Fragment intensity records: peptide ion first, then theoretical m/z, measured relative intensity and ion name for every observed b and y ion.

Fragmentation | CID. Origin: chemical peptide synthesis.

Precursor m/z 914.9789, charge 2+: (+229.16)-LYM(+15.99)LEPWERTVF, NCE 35
343.25[22] <b1>
506.32[21] <b2>
522.30[20] <y4>
588.81[1] <y9++>
651.35[4] <y5>
653.35[10] <b3>
662.32[1] <y10++>
732.38[20] <b9++>
743.86[3] <y11++>
766.44[16] <b4>
782.91[27] <b10++>
832.44[78] <b11++>
837.43[5] <y6>
895.48[55] <b5>
934.48[100] <y7>
992.53[1] <b6>
1063.52[16] <y8>
1176.60[15] <y9>
1178.61[5] <b7>
1307.65[13] <b8>
1323.64[6] <y10>
1486.70[12] <y11>

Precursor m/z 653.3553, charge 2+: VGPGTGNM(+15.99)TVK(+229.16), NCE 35
376.28[17] <y1>
412.22[2] <b5>
419.24[1] <y5++>
475.34[4] <y2>
498.27[2] <y7++>
575.31[100] <y9++>
576.39[12] <y3>
583.28[4] <b7>
603.82[13] <y10++>
723.43[4] <y4>
831.37[1] <b9>
837.47[4] <y5>
894.49[8] <y6>
930.43[5] <b10>
995.54[2] <y7>
1052.56[1] <y8>
1149.61[2] <y9>

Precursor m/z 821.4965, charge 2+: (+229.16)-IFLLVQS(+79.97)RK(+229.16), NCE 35
376.28[1] <y1>
490.32[1] <b2>
520.30[1] <y6++>
532.38[2] <y2>
603.41[2] <b3>
633.86[100] <b8++>
650.37[1] <y8++>
716.49[2] <b4>

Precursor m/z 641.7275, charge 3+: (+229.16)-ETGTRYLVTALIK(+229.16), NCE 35
245.18[1] <y2++>
301.73[16] <y3++>
337.24[1] <y4++>
359.21[19] <b1>
376.28[78] <y1>
387.72[28] <b5++>
437.30[1] <y6++>
460.26[19] <b2>
469.25[11] <b6++>
489.36[78] <y2>
517.28[16] <b3>
525.79[21] <b7++>
575.33[32] <b8++>
602.44[56] <y3>
618.33[16] <b4>
625.85[34] <b9++>
653.43[7] <y9++>
661.37[71] <b10++>
673.48[39] <y4>
703.95[9] <y10++>
717.91[87] <b11++>
732.46[21] <y11++>
774.53[100] <y5>
782.98[80] <y12++>
873.60[29] <y6>
937.49[2] <b6>
986.68[7] <y7>
1050.58[3] <b7>
1149.74[11] <y8>
1250.69[2] <b9>
1321.73[3] <b10>
1406.89[2] <y10>
1434.82[7] <b11>
1547.90[4] <b12>

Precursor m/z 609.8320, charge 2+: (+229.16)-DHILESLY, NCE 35
295.17[5] <y2>
354.72[10] <b4++>
382.20[3] <y3>
419.24[34] <b5++>
462.75[100] <b6++>
482.26[3] <b2>
511.24[68] <y4>
519.30[13] <b7++>
595.34[10] <b3>
708.42[13] <b4>
837.47[15] <b5>
924.50[8] <b6>
1037.58[2] <b7>

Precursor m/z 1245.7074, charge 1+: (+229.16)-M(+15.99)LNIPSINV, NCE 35
377.21[1] <b1>
490.29[3] <b2>
529.30[5] <y5>
604.33[23] <b3>
642.38[2] <y6>
717.42[100] <b4>
814.47[3] <b5>
869.51[2] <y8>
901.50[8] <b6>
1014.59[35] <b7>
1128.63[21] <b8>

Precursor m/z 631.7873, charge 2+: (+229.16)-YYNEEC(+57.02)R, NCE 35
335.15[79] <y2>
354.14[4] <y5++>
393.23[3] <b1>
464.19[35] <y3>
556.30[40] <b2>
593.23[14] <y4>
670.34[20] <b3>
707.28[6] <y5>
799.38[60] <b4>
870.34[4] <y6>
928.42[100] <b5>
1088.46[18] <b6>

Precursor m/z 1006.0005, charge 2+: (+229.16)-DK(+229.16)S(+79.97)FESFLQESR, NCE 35
345.20[21] <b1>
390.21[1] <y6++>
391.19[7] <y3>
433.72[6] <y7++>
519.25[14] <y4>
571.78[3] <y9++>
616.80[5] <b6++>
632.34[24] <y5>
655.28[5] <y10++>
690.34[6] <b7++>
702.46[28] <b2>
746.88[6] <b8++>
779.40[21] <y6>
810.91[6] <b9++>
833.91[100] <y11++>
866.44[57] <y7>
869.45[21] <b3>
875.43[18] <b10++>
918.94[34] <b11++>
995.48[2] <y8>
1016.52[3] <b4>
1142.55[38] <y9>
1145.56[20] <b5>
1309.55[8] <y10>
1379.66[7] <b7>
1492.75[6] <b8>
1620.81[3] <b9>
1666.80[20] <y11>
1749.85[9] <b10>
1836.88[2] <b11>